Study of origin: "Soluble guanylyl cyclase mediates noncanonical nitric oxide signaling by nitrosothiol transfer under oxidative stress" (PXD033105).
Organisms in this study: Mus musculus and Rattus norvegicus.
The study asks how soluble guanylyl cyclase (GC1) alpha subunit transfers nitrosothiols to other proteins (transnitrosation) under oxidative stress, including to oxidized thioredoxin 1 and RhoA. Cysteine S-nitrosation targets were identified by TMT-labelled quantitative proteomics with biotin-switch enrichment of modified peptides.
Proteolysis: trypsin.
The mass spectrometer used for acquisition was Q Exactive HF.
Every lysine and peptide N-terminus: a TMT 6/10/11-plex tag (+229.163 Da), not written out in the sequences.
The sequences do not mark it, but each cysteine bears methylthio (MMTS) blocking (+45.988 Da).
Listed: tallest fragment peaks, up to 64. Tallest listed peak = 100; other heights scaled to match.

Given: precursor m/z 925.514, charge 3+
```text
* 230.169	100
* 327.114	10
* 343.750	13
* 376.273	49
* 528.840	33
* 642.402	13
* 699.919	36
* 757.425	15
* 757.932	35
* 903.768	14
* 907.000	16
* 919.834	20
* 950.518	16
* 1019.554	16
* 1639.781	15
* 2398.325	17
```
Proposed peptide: VKLEQQVDDLEGSLEQEK (99%)
Modified residues: only the fixed ones
Share of listed intensity explained: 78%
Backbone bonds with an ion: 9 of 17
Measured neutral mass: 2773.520 Da
Residues the ladder does not order: V1-K2, L3-Q5, Q6-V7, L10-E11, L14-E17
Fragment annotation: 230.17 cleaved tag, 343.75 b(2)^2, 376.27 y(1), 528.84 b(5)^2, 642.40 b(7)^2, 699.92 b(8)^2, 757.43 b(9)^2, 907.00 b(12)^2, 919.83 p-NH3^3, 950.52 b(13)^2, 1019.55 y(7)